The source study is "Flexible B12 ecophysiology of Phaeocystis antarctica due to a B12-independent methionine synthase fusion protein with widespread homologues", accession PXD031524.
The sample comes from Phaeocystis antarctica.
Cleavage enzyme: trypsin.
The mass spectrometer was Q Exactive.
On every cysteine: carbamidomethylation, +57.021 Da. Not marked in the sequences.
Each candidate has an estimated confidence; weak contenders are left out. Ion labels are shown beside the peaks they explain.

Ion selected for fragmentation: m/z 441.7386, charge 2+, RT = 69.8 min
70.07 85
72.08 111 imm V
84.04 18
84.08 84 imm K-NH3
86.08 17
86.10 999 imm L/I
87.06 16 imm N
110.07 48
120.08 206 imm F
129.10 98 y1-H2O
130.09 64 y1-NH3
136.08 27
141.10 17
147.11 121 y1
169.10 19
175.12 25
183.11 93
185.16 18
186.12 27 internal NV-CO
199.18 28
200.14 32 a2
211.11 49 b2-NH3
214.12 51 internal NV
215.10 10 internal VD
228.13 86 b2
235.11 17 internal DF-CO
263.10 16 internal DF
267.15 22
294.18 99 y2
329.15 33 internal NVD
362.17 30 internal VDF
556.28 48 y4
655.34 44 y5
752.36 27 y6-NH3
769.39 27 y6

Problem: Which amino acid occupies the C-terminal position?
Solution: Lysine, symbol K.

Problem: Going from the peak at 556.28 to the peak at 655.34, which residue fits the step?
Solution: The separation is 99.06, consistent with valine (V) at residue mass 99.07.

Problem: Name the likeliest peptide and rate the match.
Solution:
- LNVDFFK (0.99)

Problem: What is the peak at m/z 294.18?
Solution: The signal at m/z 294.18 corresponds to y2, namely the last 2 residues (FK), charge 1+.